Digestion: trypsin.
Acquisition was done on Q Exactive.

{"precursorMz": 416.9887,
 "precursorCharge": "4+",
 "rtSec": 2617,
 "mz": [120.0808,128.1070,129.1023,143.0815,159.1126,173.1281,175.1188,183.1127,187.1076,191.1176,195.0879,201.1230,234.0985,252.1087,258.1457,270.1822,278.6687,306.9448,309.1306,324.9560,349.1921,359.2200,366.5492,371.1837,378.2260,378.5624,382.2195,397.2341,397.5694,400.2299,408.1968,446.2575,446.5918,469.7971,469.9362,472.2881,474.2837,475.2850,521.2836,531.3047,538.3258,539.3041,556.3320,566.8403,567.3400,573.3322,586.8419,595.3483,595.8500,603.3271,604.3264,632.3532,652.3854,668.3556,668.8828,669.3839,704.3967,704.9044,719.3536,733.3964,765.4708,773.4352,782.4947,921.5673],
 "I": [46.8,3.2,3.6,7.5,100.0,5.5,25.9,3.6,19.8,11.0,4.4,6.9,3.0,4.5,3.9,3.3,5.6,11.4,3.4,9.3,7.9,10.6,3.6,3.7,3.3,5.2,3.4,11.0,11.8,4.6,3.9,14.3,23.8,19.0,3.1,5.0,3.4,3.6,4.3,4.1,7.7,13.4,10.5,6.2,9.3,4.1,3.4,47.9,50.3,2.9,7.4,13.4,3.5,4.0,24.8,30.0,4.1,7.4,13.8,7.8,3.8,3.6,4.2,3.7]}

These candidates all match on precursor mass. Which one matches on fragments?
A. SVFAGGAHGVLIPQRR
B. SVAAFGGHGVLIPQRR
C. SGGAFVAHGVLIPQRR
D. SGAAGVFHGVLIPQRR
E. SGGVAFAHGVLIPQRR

B, that is, SVAAFGGHGVLIPQRR. Matching the b and y ions to the spectrum gives 8 for A, 17 for B, 7 for C, 7 for D and 7 for E.

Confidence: confident
Ion assignments:
immonium F 120.08
int. AA 143.08
a2 159.11
y1 175.12
b2 187.11
int. GH 195.09
int. GGH 252.11
b3 258.15
int. GVL 270.18
y4 2+ 278.67
int. GGHG 309.13
y9 3+ 359.22
y10 3+ 378.23
int. PQR 382.22
y11 3+ 397.23
y11 3+ iso1 397.57
y12 3+ 446.26
y8 2+ 469.80
y13 3+ 469.94
y9 2+ 538.33
y4-NH3 539.30
y4 556.33
y10 2+ 566.84
y11 2+ 595.35
y11 2+ iso1 595.85
y5-NH3 652.39
y12 2+ 668.88
y12 2+ iso1 669.38
y13 2+ 704.40
y6-NH3 765.47
y6 782.49
y8-NH3 921.57